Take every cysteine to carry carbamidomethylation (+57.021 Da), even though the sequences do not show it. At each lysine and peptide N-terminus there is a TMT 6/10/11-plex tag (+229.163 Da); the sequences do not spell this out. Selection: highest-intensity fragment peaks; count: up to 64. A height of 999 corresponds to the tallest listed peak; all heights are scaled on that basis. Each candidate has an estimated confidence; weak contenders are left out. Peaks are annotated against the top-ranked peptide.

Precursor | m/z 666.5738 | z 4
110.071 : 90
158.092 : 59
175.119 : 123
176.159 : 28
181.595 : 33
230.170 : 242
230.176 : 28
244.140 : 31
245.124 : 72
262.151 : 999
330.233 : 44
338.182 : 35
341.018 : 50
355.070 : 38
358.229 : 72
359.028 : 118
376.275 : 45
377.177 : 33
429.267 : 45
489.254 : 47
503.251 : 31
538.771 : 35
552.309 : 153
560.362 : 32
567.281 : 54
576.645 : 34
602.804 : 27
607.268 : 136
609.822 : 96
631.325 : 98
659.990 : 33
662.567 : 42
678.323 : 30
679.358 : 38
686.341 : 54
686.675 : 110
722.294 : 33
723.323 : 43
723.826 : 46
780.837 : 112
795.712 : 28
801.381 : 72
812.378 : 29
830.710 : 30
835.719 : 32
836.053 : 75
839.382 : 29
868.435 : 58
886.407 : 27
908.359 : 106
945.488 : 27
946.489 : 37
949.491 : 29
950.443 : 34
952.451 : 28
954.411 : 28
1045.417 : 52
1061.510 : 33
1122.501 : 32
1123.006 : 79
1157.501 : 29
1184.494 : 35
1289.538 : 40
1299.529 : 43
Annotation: 110.071 = imm(H), 158.092 = y_1-NH3, 175.119 = y_1, 230.170 = cleaved tag, 244.140 = y_2-H2O, 245.124 = y_2-NH3, 262.151 = y_2, 330.233 = a_1, 358.229 = b_1, 377.177 = y_3, 429.267 = b_2, 552.309 = b_6^2+, 607.268 = y_5, 609.822 = b_7^2+, 631.325 = b_4, 678.323 = y_15^3+, 679.358 = b_8-NH3^2+, 686.341 = b_14^3+, 686.675 = b_14^3+ iso1, 722.294 = y_6, 723.323 = y_12^2+, 723.826 = y_12^2+ iso1, 780.837 = y_13^2+, 801.381 = b_17^3+, 908.359 = y_8, 1045.417 = y_9, 1289.538 = y_11
Sequences that fit:
  QASDKDDRPFHGEDTEN[Deamidated]SR, probability 99%
Modified residues: deamidation on N17
Molecular formula: C104[13C]8H173N31[15N]2O42
Theoretical neutral mass: 2662.2625 Da
Precursor error: +1.3 ppm
Cleavages seen: 13 of 18
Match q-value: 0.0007
Observed mass: 2662.266 Da
Order not fixed by the main ion series: S3-D4, K5-D6, P9-F10, G12-E13, T15-E16

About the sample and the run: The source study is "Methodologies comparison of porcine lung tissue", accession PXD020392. The sample is from Sus scrofa domesticus. The sample: material: lung tissue; tmt mix: control and hydrogen sulfide inhalation lung samples; fraction: fraction 4. Protease used: trypsin. Precursors were fragmented using HCD; instrument: Orbitrap Fusion Lumos.